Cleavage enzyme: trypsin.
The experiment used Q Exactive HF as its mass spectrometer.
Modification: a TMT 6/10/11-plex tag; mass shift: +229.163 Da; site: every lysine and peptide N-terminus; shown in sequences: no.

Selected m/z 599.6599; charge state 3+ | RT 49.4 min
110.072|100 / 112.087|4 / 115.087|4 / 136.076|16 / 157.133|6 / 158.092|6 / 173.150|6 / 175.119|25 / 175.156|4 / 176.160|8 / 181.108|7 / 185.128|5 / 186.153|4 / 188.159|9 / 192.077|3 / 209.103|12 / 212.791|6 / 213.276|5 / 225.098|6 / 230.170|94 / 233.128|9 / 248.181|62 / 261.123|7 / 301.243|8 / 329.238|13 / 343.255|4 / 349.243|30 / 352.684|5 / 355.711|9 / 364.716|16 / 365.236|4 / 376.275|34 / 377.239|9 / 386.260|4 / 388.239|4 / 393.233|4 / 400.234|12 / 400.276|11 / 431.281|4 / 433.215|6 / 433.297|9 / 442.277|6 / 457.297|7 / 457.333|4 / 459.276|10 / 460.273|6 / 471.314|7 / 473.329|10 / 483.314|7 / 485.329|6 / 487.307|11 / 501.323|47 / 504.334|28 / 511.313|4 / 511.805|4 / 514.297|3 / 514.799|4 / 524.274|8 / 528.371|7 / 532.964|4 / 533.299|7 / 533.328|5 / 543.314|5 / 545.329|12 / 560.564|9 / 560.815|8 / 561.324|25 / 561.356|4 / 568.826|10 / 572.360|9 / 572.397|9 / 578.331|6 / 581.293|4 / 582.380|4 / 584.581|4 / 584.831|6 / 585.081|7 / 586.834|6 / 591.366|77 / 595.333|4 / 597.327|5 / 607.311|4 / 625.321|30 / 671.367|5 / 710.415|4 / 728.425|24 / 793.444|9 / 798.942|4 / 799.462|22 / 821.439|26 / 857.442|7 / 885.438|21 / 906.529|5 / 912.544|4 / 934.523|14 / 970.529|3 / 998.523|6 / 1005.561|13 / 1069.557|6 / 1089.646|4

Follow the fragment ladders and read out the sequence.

A neutral mass of 1795.958 Da follows from the precursor at m/z 599.6599 with charge 3+.

y series, C-terminal residue first, counted from water plus a proton (19.018):
y1 376.275: +357.257 = K(+229.16)
y2 504.334: +128.059 = Q
y3 591.366: +87.032 = S
y4 728.425: +137.059 = H
y5 799.462: +71.037 = A
y6 912.544: +113.082 = L/I
Remaining mass between the last y ion and MH+: 884.42 = an unresolved gap

b ions in order from the N-terminus, measured from a proton (1.007):
b1 377.239: +376.232 = F with the terminal +229.16
b2 524.274: +147.035 = M(+15.99)
b3 625.321: +101.047 = T
b5 885.438: +260.117 = a gap that fits L/I + M(+15.99), or P + Y (order open)
b6 998.523: +113.085 = L/I
b7 1069.557: +71.034 = A

The steps fix FM[Oxidation]T<gap 260.117>LAHSQK, where a mass stands for residues that they leave open. Any L could be I.

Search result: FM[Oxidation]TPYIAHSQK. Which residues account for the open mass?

- PY: calculated 260.116, observed 260.117
Peptide mass: 1795.970 Da (calculated).

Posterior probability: 0.99
Fragment assignments: y1 (376.275) | y2 (504.334) | y3 (591.366) | y4 (728.425) | y4++ (364.716) | y5 (799.462) | y5++ (400.234) | y6 (912.544) | y8++ (586.834) | b1 (377.239) | b2 (524.274) | b3 (625.321) | b5 (885.438) | b6 (998.523) | b7 (1069.557) | y2-NH3 (487.307) | y4-H2O (710.415) | y4-H2O++ (355.711) | b2-CH4SO (460.273) | b3-CH4SO (561.324) | b3-H2O (607.311) | b5-CH4SO (821.439) | b6-CH4SO (934.523) | b7-CH4SO (1005.561) | a1 (349.243) | a3 (597.327) | a5 (857.442) | a6 (970.529) | p-CH4SO+++ (578.331) | IA-CO internal (157.133) | AH-CO internal (181.108) | IA internal (185.128) | AH internal (209.103) | HS internal (225.098) | PY-CO internal (233.128) | PY internal (261.123) | immonium H (110.072) | immonium Y (136.076) | tag ion (230.170)